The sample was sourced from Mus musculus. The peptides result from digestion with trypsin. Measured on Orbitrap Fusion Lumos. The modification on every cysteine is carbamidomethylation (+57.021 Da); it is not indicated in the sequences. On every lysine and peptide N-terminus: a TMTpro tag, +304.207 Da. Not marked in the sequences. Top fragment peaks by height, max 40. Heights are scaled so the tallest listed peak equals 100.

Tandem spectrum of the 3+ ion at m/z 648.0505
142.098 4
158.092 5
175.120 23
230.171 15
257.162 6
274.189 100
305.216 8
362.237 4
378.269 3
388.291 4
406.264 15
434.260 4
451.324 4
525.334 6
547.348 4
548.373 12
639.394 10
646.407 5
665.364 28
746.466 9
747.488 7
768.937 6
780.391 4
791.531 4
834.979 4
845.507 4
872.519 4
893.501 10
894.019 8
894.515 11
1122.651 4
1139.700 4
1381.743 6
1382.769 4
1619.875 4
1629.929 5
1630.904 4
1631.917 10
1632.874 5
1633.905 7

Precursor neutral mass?
1941.130 Da. Working: subtract the proton mass 1.00728 from the m/z, then multiply by 3.

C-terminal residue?
R = arginine.

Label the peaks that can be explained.
175.12 y1 | 274.19 y2 | 665.36 y5 | 780.39 y6 | 768.94 y10++ | 406.26 b1 | 525.33 b4++ | 639.39 b6++ | 834.98 b9++ | 158.09 y1-NH3 | 257.16 y2-NH3 | 378.27 a1 | 872.52 int PNKID | 305.22 tag ion

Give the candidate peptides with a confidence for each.
TPNKIDLYDVR
Conf.: very high, 99%
Competing matches: none

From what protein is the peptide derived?
Voltage-dependent calcium channel subunit alpha-2/delta-1 (Cacna2d1, O08532), residues 229 to 239.